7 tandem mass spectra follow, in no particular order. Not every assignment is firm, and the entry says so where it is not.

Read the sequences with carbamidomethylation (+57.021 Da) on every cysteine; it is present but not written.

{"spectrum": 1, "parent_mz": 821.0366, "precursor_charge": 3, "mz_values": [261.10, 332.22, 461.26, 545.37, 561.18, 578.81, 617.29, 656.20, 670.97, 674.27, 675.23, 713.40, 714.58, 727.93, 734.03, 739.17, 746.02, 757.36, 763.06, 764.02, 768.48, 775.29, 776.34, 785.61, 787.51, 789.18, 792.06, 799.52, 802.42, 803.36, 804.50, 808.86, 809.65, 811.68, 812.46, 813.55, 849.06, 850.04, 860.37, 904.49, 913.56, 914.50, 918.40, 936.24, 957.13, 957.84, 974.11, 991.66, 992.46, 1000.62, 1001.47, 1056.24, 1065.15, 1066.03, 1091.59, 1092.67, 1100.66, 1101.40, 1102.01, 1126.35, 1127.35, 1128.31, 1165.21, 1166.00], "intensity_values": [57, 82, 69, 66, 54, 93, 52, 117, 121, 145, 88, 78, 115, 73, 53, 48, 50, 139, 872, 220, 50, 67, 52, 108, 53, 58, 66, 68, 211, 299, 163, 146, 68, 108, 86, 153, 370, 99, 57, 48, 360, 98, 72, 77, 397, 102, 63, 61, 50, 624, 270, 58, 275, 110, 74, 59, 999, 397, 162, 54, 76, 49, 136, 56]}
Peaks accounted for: 860.37 is y7; 578.81 is y10++ +PAK; 670.97 is y12++ +PS; 714.58 is y13++ +S; 763.06 is y14++ +P; 813.55 is y15++ +T; 849.06 is y16++ +A; 957.13 is y18++ +SE; 1000.62 is y19++ +S; 1065.15 is y20++ +E; 1100.66 is y21++ +A; 1165.21 is y22++ +E; 261.10 is b2 +ME; 332.22 is b3 +A; 461.26 is b4 +E; 936.24 is b9; 918.40 is b9-H2O; 913.56 is y17++ or b18++
Candidate: MEAESSEATPSPSPAKPQTEEEK at M+1 [fairly high]
Formula: C101H162N26O43S | Backbone bonds with an ion: 12 of 22

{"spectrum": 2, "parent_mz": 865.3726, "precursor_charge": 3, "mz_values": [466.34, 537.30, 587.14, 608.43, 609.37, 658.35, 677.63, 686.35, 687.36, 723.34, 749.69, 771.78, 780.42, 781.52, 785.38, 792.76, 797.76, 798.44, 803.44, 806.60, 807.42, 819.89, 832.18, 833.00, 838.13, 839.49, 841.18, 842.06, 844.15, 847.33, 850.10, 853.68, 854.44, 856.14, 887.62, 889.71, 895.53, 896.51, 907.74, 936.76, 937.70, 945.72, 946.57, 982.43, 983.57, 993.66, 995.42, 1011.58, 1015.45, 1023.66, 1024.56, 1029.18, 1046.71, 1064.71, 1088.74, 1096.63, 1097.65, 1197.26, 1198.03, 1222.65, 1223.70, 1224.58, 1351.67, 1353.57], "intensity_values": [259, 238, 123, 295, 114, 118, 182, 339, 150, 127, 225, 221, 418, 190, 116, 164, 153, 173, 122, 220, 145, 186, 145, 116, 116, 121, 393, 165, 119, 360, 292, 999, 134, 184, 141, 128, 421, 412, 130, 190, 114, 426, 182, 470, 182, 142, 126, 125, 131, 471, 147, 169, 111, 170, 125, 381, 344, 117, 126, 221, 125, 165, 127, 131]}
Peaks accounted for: 466.34 is y3 +YQR; 537.30 is y4 +A; 608.43 is y5 +A; 723.34 is y6 +D; 780.42 is y7 +G; 895.53 is y8 +D; 982.43 is y9 +S; 1096.63 is y10 +N; 1224.58 is y11 +Q; 1353.57 is y12 +E; 945.72 is y17++; 995.42 is y18++ +V; 803.44 is b8; 936.76 is b18++; 785.38 is b8-H2O; 609.37 is y5 isotope; 781.52 is y7 isotope; 983.57 is y9 isotope
Candidate: EAAEM(+15.99)GVVN(+0.98)HSVEQNSDGDAAYQR [low]; else EAAEM(+15.99)GVVNHSVEQ(+0.98)NSDGDAAYQR [very low]
Too few site-determining ions to place the modification firmly.

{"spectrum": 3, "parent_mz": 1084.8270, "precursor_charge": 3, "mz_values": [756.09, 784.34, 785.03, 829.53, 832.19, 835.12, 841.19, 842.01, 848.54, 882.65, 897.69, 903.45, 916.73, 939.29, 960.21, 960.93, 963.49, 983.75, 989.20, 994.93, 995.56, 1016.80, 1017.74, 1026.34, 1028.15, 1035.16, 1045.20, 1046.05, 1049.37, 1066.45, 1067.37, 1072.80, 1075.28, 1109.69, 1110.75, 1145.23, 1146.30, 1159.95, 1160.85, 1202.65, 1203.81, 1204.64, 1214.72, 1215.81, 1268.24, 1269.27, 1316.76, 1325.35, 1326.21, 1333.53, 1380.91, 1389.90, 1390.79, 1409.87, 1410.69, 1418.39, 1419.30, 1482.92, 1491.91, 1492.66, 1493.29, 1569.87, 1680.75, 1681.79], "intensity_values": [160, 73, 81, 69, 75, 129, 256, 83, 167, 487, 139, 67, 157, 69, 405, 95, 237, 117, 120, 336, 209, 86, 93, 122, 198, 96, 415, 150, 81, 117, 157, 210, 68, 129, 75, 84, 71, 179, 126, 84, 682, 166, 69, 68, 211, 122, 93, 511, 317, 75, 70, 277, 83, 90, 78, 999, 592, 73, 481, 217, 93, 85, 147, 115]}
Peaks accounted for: 848.54 is y7; 963.49 is y8 +D; 756.09 is y12++; 784.34 is y13++ +G; 835.12 is y14++ +T; 916.73 is y15++ +Y; 960.21 is y16++ +S; 1016.80 is y17++ +L; 1045.20 is y18++ +G; 1109.69 is y19++ +E; 1159.95 is y20++ +T; 1203.81 is y21++ +S; 1268.24 is y22++ +E; 1325.35 is y23++ +N; 1389.90 is y24++ +E; 1418.39 is y25++ +G; 1491.91 is y26++ +F; 994.93 is y26+++; 1569.87 is y28++ +GV; 1333.53 is b13; 1145.23 is b21++; 1492.66 is y12-H2O; 829.53 is b8-NH3; 1202.65 is b22++ or b12-H2O
Candidate: IGVFGENESTEGLSYTGREFDDLSSEEQR at M+1 [high]
Formula: C137H207N37O55 | Backbone bonds with an ion: 18 of 28 | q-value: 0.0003

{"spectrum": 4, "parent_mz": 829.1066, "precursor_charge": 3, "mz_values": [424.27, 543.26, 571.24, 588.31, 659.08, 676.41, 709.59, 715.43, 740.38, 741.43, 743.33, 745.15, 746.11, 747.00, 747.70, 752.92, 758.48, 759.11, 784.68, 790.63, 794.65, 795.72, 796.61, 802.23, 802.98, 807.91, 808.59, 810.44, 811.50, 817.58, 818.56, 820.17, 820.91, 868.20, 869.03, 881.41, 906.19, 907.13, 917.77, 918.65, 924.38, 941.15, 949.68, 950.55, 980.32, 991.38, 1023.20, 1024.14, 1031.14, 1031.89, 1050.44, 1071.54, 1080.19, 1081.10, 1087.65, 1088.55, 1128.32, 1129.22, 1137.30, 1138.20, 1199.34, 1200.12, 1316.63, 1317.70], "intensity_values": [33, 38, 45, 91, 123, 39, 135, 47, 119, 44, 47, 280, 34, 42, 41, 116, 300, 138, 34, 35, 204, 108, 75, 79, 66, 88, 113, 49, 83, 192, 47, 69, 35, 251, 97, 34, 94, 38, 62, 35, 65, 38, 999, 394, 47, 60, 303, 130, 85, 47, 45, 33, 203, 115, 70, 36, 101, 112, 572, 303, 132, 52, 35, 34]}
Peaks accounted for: 715.43 is y6; 1316.63 is y11; 659.08 is y11++; 709.59 is y12++ +T; 745.15 is y13++ +A; 794.65 is y14++ +V; 868.20 is y15++ +M(+15.99); 949.68 is y16++ +Y; 1023.20 is y17++ +F; 1080.19 is y18++ +N; 1137.30 is y19++ +N; 758.48 is y19+++; 588.31 is b5; 810.44 is y7-H2O; 811.50 is y7-NH3; 1128.32 is y19-H2O++; 424.27 is b4-NH3; 571.24 is b5-NH3; 881.41 is b7-NH3; 1050.44 is b9-H2O; 1317.70 is y11 isotope
Candidate: VINNFYM(+15.99)VATPEVYITKPVE(+14.02)K [medium]; else VINNFYM(+15.99)VATPEVYITK(+14.02)PVEK [very low]
Too few site-determining ions to place the modification firmly.

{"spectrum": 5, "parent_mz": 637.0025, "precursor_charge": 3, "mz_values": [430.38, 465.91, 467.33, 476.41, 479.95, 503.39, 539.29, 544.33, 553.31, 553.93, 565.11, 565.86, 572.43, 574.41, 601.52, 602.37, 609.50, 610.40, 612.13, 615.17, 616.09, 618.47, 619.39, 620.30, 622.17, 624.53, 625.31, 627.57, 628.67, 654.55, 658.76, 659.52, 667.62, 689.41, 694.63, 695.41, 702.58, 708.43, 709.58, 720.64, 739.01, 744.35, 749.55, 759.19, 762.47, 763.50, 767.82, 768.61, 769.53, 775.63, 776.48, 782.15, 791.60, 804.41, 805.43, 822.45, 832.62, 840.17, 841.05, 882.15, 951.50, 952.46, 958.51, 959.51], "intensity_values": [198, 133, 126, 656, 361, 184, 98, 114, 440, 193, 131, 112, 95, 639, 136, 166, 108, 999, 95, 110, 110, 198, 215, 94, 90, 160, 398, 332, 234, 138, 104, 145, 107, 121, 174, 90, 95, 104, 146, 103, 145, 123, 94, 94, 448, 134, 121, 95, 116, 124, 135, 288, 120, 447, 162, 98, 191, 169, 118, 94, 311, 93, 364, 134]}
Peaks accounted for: 503.39 is y4; 602.37 is y5 +V; 689.41 is y6 +S; 804.41 is y7 +N(+0.98); 951.50 is y8 +F; 476.41 is y8++; 574.41 is y10++ +PV; 659.52 is y12++ +GL; 762.47 is b8; 430.38 is b9++ +P; 958.51 is b10 +V; 479.95 is b10++; 553.31 is b11++ +F; 654.55 is b13++ +N(+0.98)S; 832.62 is b16++ +VQE; 763.50 is b8 isotope; 805.43 is y7 isotope; 952.46 is y8 isotope; 959.51 is b10 isotope
Candidate: GGQVHLGLPVFN(+0.98)SVQEAR [high]
Formula: C84H133N25O26 | Backbone bonds with an ion: 9 of 17 | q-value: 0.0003

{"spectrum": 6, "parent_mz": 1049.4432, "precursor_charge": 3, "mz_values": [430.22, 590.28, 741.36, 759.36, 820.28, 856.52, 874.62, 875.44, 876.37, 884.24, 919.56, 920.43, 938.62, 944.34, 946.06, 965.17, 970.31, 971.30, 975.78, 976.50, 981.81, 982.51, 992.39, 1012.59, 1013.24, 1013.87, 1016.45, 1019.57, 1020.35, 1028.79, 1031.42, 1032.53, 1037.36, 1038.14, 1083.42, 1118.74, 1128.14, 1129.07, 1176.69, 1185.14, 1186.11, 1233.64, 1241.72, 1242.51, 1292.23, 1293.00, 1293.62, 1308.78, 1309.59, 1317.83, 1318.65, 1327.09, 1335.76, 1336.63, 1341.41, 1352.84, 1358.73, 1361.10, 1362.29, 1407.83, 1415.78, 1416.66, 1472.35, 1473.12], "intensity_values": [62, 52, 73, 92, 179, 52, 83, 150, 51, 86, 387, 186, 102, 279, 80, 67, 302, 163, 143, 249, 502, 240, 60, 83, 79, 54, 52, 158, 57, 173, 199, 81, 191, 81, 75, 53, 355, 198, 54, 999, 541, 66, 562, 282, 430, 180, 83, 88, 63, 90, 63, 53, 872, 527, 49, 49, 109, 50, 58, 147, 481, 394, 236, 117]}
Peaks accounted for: 430.22 is y4; 590.28 is y5 +C; 970.31 is y8 +GCY; 1083.42 is y9 +I; 1341.41 is y11 +EE; 820.28 is y13++ +CH; 884.24 is y14++ +Q; 919.56 is y15++ +A; 1019.57 is y17++ +SI; 1128.14 is y19++ +CG; 1185.14 is y20++ +N; 1241.72 is y21++ +L; 1292.23 is y22++ +T; 1335.76 is y23++ +S; 1415.78 is y24++ +C; 944.34 is y24+++; 1472.35 is y25++ +L; 981.81 is y25+++; 1308.78 is b12; 1358.73 is b23++; 759.36 is b7-H2O; 975.78 is y16++ or y25-H2O+++; 971.30 is y8 isotope; 1309.59 is b12 isotope
Candidate: TTLCSTLNCGSIAQCHEEIGCYCPEGK at M+1 [fairly high]; else TTLCSTLN(+0.98)CGSIAQCHEEIGCYCPEGK [very low]
Either deamidation, or the instrument picked a heavier isotope.
Formula: C126H201N37O47S5 | Backbone bonds with an ion: 16 of 26 | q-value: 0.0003

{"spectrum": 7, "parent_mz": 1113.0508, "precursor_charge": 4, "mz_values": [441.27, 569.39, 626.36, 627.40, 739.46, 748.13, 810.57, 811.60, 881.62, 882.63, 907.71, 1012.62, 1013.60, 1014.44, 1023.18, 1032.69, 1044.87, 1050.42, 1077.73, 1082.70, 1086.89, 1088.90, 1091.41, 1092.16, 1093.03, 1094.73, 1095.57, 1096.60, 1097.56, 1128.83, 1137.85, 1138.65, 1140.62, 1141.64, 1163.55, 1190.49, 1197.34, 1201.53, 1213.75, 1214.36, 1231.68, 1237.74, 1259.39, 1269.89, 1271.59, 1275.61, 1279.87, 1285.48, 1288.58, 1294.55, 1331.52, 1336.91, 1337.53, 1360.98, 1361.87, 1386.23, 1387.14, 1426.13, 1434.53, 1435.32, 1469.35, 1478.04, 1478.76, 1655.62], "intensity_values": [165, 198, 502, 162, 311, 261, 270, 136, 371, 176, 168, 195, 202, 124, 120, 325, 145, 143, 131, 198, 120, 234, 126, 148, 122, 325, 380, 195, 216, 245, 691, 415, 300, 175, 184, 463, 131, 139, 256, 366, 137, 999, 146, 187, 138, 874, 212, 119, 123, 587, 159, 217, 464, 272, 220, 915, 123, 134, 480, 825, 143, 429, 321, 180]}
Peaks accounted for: 441.27 is y3 +FFK; 569.39 is y4 +Q; 626.36 is y5 +G; 739.46 is y6 +L; 810.57 is y7 +A; 881.62 is y8 +A; 1012.62 is y9 +M; 1140.62 is y10 +Q; 748.13 is y14++; 1032.69 is b17++; 1137.85 is b19++ +PI; 1360.98 is b22++ +PWY; 907.71 is b22+++; 1434.53 is b23++ +F; 1478.04 is b24++ +S; 1213.75 is b31+++; 1336.91 is b35+++; 1128.83 is b19-H2O++; 627.40 is y5 isotope; 811.60 is y7 isotope; 882.63 is y8 isotope; 1141.64 is y10 isotope
Candidate: ETELVSFVDDKKWEELDPIPWYFSPASVQMAALGQFFK at M+1 [fairly high]
Formula: C210H303N45O60S | Backbone bonds with an ion: 13 of 37 | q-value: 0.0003

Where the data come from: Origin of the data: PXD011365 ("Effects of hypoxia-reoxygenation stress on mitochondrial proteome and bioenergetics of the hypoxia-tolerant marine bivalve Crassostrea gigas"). The origin of the sample is Magallana gigas. Proteolysis: trypsin. Fragments were measured at unit resolution, so match them within 0.5 m/z.